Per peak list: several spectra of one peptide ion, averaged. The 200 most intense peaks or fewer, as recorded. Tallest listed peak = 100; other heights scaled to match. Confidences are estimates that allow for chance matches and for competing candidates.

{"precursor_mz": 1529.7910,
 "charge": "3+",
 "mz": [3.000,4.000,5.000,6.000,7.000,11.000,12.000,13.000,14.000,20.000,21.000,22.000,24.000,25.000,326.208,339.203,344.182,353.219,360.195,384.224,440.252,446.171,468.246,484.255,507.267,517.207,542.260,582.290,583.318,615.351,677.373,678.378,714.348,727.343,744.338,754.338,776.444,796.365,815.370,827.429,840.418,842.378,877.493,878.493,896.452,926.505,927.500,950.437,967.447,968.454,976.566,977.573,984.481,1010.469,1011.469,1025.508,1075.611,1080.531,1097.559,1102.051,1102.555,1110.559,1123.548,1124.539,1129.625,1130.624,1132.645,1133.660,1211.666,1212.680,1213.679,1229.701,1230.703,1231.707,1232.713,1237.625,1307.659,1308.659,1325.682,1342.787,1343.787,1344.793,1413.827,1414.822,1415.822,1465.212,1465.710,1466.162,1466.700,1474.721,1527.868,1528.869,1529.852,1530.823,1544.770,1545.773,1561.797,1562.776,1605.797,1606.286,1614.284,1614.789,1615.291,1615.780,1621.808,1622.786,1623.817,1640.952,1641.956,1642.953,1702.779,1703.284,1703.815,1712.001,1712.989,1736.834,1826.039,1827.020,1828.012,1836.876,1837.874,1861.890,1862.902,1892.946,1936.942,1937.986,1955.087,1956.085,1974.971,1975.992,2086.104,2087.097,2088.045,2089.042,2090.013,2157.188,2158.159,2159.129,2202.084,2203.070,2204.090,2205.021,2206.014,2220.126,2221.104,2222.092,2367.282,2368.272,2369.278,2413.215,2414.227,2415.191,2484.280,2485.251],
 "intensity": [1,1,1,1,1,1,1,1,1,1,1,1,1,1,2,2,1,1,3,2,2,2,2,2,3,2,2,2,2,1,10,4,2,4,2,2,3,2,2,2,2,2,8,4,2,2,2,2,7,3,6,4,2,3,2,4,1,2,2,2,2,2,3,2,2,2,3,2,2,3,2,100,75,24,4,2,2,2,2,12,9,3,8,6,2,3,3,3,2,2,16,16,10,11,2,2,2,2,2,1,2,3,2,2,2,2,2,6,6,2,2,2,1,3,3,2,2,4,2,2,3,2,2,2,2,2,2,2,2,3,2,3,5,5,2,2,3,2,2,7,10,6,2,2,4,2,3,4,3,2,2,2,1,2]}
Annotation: 339.203 -> int. AIPG, 353.219 -> int. PGVV, 360.195 -> y3, 384.224 -> b4, 468.246 -> b5-NH3, 507.267 -> y4, 542.260 -> int. PIAME, 582.290 -> b6-H2O, 615.351 -> y12 2+, 677.373 -> y6, 678.378 -> y6 isotope, 714.348 -> b7, 754.338 -> b8-NH3, 776.444 -> y7, 877.493 -> y8, 878.493 -> y8 isotope, 967.447 -> b10-NH3, 968.454 -> b10-NH3 isotope, 976.566 -> y9, 977.573 -> y9 isotope, 984.481 -> b10, 1075.611 -> y10, 1080.531 -> b11-NH3, 1097.559 -> b11, 1102.051 -> b21-NH3 2+, 1102.555 -> b21-NH3 2+ isotope, 1110.559 -> b21 2+, 1132.645 -> y11, 1133.660 -> y11 isotope, 1211.666 -> y12-H2O, 1212.680 -> y12-NH3, 1213.679 -> y12-NH3 isotope, 1229.701 -> y12, 1230.703 -> y12 isotope, 1231.707 -> y12 2nd isotope, 1232.713 -> y12 3rd isotope, 1307.659 -> b13-H2O, 1308.659 -> b13-NH3, 1325.682 -> b13, 1342.787 -> y13, 1343.787 -> y13 isotope, 1344.793 -> y13 2nd isotope, 1413.827 -> y14, 1414.822 -> y14 isotope, 1415.822 -> y14 2nd isotope, 1465.212 -> b28-H2O 2+, 1465.710 -> b28-H2O 2+ isotope, 1527.868 -> y15, 1528.869 -> y15 isotope, 1529.852 -> y15 2nd isotope, 1544.770 -> b15-NH3, 1545.773 -> b15-NH3 isotope, 1561.797 -> b15, 1562.776 -> b15 isotope, 1614.284 -> b31-H2O 2+, 1614.789 -> b31-H2O 2+ isotope, 1615.291 -> b31-H2O 2+ 2nd isotope, 1615.780 -> b31-H2O 2+ 3rd isotope, 1640.952 -> y16, 1641.956 -> y16 isotope, 1642.953 -> y16 2nd isotope, 1712.001 -> y17, 1712.989 -> y17 isotope, 1827.020 -> y18, 1828.012 -> y18 isotope, 1861.890 -> b18-NH3, 1862.902 -> b18-NH3 isotope, 1974.971 -> b19-NH3, 1975.992 -> b39-NH3 2+, 2087.097 -> y20, 2088.045 -> b20-NH3, 2089.042 -> b20-NH3 isotope, 2090.013 -> b20-NH3 2nd isotope, 2158.159 -> y21, 2159.129 -> y21 isotope, 2202.084 -> b21-H2O, 2203.070 -> b21-NH3, 2204.090 -> b21-NH3 isotope, 2220.126 -> b21, 2221.104 -> b21 isotope, 2222.092 -> b21 2nd isotope, 2368.272 -> y23, 2369.278 -> y23 isotope, 2413.215 -> b23-NH3, 2414.227 -> b23-NH3 isotope, 2415.191 -> b23-NH3 2nd isotope, 2484.280 -> b24-NH3, 2485.251 -> b24-NH3 isotope
Potential peptides:
1) QGVVTDNGNVILDVHGMEILDPIAMEN[Deamidated]AINAIPGVVTVGLFANR - high, 99%
Calculated mass: 4586.3513 Da | Explained intensity: 80% | Bonds covered: 24 of 43 | Protein match: Ribose-5-phosphate isomerase A (rpiA, P0A7Z0) | Position in protein: 158-201 | Protein's organism: Escherichia coli

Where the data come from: Source organism: Escherichia coli. Acquired with HCD fragmentation.